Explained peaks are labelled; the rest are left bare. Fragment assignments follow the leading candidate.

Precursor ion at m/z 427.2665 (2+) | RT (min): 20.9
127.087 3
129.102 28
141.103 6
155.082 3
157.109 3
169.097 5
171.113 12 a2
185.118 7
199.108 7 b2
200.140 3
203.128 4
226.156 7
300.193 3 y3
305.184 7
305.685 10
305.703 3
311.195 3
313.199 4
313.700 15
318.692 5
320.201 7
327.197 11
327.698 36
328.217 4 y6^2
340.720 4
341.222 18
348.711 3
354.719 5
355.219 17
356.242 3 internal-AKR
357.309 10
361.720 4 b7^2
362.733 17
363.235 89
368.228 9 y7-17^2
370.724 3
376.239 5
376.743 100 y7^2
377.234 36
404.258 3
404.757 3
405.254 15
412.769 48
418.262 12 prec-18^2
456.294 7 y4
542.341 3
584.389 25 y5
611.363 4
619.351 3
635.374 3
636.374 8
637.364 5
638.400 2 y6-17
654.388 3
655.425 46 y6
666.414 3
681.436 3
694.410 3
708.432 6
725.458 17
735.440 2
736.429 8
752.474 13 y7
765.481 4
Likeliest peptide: TPAKRPAL (probable, 95%)
Modified residues: none
Molecular formula: C38H68N12O10
Mass error: +0.4 ppm
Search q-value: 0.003
Observed mass: 852.518 Da
Order not shown by the fragments: P6-A7

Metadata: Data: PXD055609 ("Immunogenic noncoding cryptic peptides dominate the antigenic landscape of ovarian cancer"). Derived from Homo sapiens. The sample: clinical group: metastatic ovarian cancer; extract: HLA class I immunopeptidome. These peptides were analyzed without prior protease digestion. Instrument = Orbitrap Eclipse; fragmentation = HCD.